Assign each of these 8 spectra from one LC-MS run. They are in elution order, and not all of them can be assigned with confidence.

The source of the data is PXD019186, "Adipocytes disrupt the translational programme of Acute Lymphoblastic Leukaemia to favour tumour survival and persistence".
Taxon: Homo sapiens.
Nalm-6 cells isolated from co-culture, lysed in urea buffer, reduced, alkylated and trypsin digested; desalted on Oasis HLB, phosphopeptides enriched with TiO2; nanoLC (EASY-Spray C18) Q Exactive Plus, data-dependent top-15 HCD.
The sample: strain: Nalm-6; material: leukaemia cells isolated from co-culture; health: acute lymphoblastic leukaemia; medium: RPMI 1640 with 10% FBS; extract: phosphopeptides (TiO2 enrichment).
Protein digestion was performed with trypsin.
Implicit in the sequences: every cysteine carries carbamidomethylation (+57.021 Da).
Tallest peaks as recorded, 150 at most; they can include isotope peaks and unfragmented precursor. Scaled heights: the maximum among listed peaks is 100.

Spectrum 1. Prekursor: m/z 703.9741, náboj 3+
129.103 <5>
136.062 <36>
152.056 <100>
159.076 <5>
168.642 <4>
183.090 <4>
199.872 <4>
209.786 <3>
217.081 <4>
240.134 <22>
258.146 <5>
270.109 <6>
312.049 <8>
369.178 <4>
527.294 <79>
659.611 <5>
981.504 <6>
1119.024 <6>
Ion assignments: none
Best hit: not identified
Precursor neutral mass: 2108.900 Da

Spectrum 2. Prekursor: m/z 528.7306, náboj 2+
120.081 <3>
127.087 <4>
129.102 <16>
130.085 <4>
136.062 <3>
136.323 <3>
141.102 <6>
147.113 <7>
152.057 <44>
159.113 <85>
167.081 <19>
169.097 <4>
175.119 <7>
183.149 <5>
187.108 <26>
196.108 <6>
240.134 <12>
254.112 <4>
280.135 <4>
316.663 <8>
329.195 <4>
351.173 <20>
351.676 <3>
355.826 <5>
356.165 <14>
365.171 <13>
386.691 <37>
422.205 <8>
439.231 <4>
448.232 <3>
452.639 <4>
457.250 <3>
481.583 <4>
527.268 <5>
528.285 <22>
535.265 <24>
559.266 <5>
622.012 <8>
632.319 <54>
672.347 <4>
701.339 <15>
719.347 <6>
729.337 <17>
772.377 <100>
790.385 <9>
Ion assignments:
772.38 → y7-H3PO4
159.11 → a2
632.32 → y5
386.69 → y7-H3PO4(2+)
187.11 → b2
535.27 → y4
351.17 → y6-H3PO4(2+)
701.34 → y6-H3PO4
240.13 → b3-H2O
316.66 → y5(2+)
175.12 → y1
169.10 → b2-H2O
448.23 → y3
351.68 → y6-H3PO4(2+) iso1
Best hit: SVAS(ph)PSCLR (0.98)
Molecular formula: C39H70N13O17PS
Theoretical neutral mass: 1055.4471 Da
Share of listed intensity explained: 60%
Precursor neutral mass: 1055.447 Da

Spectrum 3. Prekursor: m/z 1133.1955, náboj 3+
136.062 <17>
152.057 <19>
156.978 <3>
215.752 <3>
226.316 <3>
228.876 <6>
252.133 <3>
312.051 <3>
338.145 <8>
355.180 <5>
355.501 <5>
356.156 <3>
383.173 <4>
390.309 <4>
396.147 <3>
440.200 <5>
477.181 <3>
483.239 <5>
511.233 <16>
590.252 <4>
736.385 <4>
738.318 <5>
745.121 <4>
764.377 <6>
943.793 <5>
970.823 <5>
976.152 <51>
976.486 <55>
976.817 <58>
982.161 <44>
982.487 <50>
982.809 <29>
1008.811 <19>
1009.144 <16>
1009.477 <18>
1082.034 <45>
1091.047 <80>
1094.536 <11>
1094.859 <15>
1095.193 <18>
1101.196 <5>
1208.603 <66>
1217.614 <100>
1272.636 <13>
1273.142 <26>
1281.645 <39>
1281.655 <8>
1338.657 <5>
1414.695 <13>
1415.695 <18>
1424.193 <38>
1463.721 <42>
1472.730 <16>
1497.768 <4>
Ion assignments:
1217.61 → y28(2+)
1091.05 → y25(2+)
1208.60 → y28-H2O(2+)
1082.03 → y25-H2O(2+)
1463.72 → y34-H2O(2+)
1281.65 → y30(2+)
1424.19 → y33(2+)
1273.14 → y30-NH3(2+)
511.23 → internal PPGMGA
1472.73 → y34(2+)
1272.64 → y30-H2O(2+)
1338.66 → y31-NH3(2+)
440.20 → internal PPGMG
738.32 → b8-H3PO4
383.17 → internal PPGM
356.16 → b4-H3PO4
252.13 → internal PPG
Best hit: QSGT(ph)PPGMGAPGVPGAAGVGGAGGREPSTASGGGQLNR (0.35); alternatively QS(ph)GTPPGMGAPGVPGAAGVGGAGGREPSTASGGGQLNR (0.20)
Precursor neutral mass: 3396.565 Da

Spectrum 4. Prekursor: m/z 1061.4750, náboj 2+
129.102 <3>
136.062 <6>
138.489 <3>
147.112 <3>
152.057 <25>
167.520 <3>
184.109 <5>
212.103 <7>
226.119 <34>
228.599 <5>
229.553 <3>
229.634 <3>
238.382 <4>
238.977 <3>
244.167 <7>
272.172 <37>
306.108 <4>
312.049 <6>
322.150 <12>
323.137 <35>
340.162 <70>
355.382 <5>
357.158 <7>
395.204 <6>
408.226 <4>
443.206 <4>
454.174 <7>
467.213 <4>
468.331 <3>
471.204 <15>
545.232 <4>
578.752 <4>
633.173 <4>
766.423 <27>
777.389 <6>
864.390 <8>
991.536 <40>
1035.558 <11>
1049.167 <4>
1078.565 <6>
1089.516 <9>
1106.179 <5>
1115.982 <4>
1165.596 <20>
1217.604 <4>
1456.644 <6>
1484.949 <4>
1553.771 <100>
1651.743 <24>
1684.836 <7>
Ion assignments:
1553.77 → y15-H3PO4
340.16 → b3
991.54 → y10-H3PO4
272.17 → y2
323.14 → b3-NH3
226.12 → internal PQ
766.42 → y8-H3PO4
1651.74 → y15
1165.60 → y12-H3PO4
471.20 → b4
322.15 → b3-H2O
1089.52 → y10
357.16 → internal PQM
454.17 → b4-NH3
212.10 → b2
1078.57 → y11-H3PO4
777.39 → y15-H3PO4(2+)
184.11 → a2
443.21 → a4
Best hit: NPQMPQYSSPQPGSALS(ph)PR (0.90)
Molecular formula: C87H137N26O32PS
Theoretical neutral mass: 2120.9351 Da
Share of listed intensity explained: 74%
Precursor neutral mass: 2120.935 Da

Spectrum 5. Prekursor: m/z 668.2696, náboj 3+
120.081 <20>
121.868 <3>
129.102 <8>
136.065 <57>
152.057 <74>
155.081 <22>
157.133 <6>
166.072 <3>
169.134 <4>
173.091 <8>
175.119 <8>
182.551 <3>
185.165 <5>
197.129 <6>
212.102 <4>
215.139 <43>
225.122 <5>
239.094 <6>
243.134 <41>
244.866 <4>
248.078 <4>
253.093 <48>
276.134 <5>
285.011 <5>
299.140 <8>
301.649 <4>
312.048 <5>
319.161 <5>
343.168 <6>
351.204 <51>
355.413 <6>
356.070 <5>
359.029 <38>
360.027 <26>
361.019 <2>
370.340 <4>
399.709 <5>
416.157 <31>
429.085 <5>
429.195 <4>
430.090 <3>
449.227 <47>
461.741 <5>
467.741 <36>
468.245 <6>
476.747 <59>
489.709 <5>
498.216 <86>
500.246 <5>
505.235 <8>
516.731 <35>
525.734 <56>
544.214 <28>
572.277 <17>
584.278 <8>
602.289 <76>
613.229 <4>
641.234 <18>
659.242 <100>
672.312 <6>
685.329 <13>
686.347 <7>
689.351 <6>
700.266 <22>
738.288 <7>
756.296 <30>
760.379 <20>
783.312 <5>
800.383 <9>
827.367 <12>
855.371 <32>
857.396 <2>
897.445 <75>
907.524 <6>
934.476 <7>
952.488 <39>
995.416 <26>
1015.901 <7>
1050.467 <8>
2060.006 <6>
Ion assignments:
659.24 → b5
602.29 → y6-H3PO4
525.73 → y10-H3PO4(2+)
351.20 → internal PVPG
253.09 → b2
855.37 → b7
416.16 → b3
756.30 → b6
544.21 → b4
700.27 → y6
641.23 → b5-H2O
827.37 → a7
505.24 → y5-H3PO4
175.12 → y1
1050.47 → y10-H3PO4
738.29 → b6-H2O
301.65 → y6-H3PO4(2+)
Best hit: DHYQDPVPGIT(ph)PS(ph)SSSR (0.30); alternatively DHYQDPVPGIT(ph)PSS(ph)SSR (0.30); alternatively DHYQDPVPGIT(ph)PSSSS(ph)R (0.20); alternatively DHYQDPVPGIT(ph)PSSS(ph)SR (0.15)
Precursor neutral mass: 2001.787 Da

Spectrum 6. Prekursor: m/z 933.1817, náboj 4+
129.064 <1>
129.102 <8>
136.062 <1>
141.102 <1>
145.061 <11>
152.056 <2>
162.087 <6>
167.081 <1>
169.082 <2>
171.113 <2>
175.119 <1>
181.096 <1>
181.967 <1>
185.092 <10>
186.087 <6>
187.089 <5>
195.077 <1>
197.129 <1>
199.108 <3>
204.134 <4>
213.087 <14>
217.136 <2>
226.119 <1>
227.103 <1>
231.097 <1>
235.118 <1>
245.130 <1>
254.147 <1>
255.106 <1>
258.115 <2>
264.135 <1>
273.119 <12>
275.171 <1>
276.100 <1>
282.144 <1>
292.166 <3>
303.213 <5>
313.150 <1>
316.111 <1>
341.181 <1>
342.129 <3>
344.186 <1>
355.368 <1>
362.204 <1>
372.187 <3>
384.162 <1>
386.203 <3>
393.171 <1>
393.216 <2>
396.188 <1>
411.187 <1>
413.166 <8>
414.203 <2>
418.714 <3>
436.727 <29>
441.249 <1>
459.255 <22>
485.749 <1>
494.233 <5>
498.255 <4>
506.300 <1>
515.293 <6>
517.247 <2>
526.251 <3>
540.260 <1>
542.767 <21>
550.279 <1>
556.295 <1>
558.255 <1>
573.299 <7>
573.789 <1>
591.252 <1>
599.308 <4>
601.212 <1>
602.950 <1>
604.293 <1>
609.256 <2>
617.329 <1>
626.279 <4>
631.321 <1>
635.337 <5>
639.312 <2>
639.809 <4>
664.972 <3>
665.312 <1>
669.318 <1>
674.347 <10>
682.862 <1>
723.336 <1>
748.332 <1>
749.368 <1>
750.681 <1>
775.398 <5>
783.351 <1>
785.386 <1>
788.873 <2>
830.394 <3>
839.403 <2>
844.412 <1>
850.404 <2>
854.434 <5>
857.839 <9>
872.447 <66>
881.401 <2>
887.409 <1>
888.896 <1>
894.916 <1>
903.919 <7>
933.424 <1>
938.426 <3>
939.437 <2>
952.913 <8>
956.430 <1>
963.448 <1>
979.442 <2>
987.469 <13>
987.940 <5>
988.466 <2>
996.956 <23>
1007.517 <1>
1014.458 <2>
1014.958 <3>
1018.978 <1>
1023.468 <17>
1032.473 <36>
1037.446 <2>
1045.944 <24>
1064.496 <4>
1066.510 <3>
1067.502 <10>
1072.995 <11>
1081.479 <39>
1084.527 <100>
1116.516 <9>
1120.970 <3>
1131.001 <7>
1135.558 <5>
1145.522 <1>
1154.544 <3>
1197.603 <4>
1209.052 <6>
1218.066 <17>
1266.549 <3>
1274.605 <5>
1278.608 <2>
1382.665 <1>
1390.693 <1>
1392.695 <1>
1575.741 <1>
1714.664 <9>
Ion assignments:
1084.53 → y11
872.45 → y9
1081.48 → b19(2+)
1032.47 → y30(3+)
436.73 → y9(2+)
1045.94 → b18(2+)
996.96 → b18-H3PO4(2+)
459.26 → y5
542.77 → y11(2+)
1218.07 → b23-H3PO4(2+)
213.09 → internal PD
987.47 → y10
273.12 → internal SGQ
145.06 → internal SG
1067.50 → y11-NH3
674.35 → y7
185.09 → internal PS
129.10 → y1-H2O
952.91 → b16(2+)
573.30 → y6
1131.00 → b20(2+)
903.92 → b16-H3PO4(2+)
186.09 → internal GQ
1274.61 → b24-H3PO4(2+)
775.40 → y8
1135.56 → b9
854.43 → y9-H2O
635.34 → b5
494.23 → y10(2+)
1197.60 → y12
599.31 → y12(2+)
626.28 → internal PDPTTN
204.13 → y2
386.20 → internal SGQL
1066.51 → y11-H2O
372.19 → internal ENK
199.11 → internal PT
292.17 → b2
171.11 → internal AV
988.47 → y10 iso1
839.40 → b15-H3PO4(2+)
393.22 → b3
1037.45 → b18-NH3(2+)
788.87 → b14-H3PO4(2+)
362.20 → y4
275.17 → y3
783.35 → b21(3+)
129.06 → internal AG
506.30 → b4
411.19 → internal PDPT
617.33 → b5-H2O
441.25 → y5-H2O
167.08 → internal PS-H2O
255.11 → internal SGQ-H2O
181.10 → internal PT-H2O
231.10 → internal TE
313.15 → internal TNP
Best hit: KYTLENKEEGS(ph)LSDTEADAVSGQLPDPTTNPSAGK (0.55); alternatively KYTLENKEEGSLS(ph)DTEADAVSGQLPDPTTNPSAGK (0.40)
Precursor neutral mass: 3728.698 Da

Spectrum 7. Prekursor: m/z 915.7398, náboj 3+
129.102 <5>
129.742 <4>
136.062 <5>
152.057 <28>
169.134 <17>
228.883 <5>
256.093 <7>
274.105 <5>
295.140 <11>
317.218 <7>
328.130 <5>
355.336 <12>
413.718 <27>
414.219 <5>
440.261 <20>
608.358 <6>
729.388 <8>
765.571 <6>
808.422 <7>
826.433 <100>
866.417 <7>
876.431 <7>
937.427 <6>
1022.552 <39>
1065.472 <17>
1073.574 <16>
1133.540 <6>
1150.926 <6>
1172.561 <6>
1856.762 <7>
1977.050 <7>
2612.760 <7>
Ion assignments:
826.43 → y8
1022.55 → y10
413.72 → y8(2+)
1065.47 → b11-H3PO4
729.39 → y7
808.42 → y8-H2O
256.09 → internal GDT-H2O
317.22 → y3
937.43 → b10-H3PO4
414.22 → y8(2+) iso1
129.10 → y1-H2O
274.11 → internal GDT
Best hit: T(ph)PTPSTPGDTQPNT(ph)PAPVPPAEDGIK (0.20); alternatively TPT(ph)PSTPGDTQPNT(ph)PAPVPPAEDGIK (0.15); alternatively TPTPST(ph)PGDTQPNT(ph)PAPVPPAEDGIK (0.15); alternatively TPTPS(ph)TPGDTQPNT(ph)PAPVPPAEDGIK (0.05)
Precursor neutral mass: 2744.198 Da

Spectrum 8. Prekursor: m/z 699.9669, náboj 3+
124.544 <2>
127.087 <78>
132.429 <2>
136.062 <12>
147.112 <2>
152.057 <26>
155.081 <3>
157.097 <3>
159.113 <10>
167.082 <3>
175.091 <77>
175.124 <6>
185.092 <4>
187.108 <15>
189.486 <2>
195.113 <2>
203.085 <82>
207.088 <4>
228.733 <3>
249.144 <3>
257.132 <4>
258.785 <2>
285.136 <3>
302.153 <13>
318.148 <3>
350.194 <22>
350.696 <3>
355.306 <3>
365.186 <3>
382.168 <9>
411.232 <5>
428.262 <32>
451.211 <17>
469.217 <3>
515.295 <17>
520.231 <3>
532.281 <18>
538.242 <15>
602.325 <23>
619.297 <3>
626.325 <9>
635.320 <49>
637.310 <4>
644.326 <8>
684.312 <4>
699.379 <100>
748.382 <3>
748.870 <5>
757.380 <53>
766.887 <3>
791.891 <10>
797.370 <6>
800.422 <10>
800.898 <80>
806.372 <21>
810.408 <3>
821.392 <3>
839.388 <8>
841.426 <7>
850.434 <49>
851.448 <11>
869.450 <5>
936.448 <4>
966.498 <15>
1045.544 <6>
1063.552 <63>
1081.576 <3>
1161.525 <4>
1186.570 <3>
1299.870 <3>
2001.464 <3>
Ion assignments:
203.09 → b2
127.09 → internal PG-CO
175.09 → a2
1063.55 → y11-H3PO4
428.26 → y4
602.33 → y6
350.19 → y7(2+)
806.37 → y15-H3PO4(2+)
532.28 → y11-H3PO4(2+)
515.30 → y5
966.50 → y10-H3PO4
187.11 → internal VS
302.15 → b3
159.11 → internal VS-CO
800.42 → y8
839.39 → b8-H3PO4
411.23 → y4-NH3
869.45 → y9-H3PO4
1161.53 → y11
936.45 → b9-H3PO4
684.31 → y13-H3PO4(2+)
185.09 → internal SP
167.08 → internal SP-H2O
249.14 → y5-H2O(2+)
155.08 → internal PG
318.15 → internal MVS
350.70 → y7(2+) iso1
469.22 → internal SPFH
285.14 → internal FH
157.10 → internal GV
195.11 → internal PP
Best hit: AMVSPFHS(ph)PPS(ph)TPSSPGVR (0.80); alternatively AMVS(ph)PFHSPPS(ph)TPSSPGVR (0.15)
Precursor neutral mass: 2096.879 Da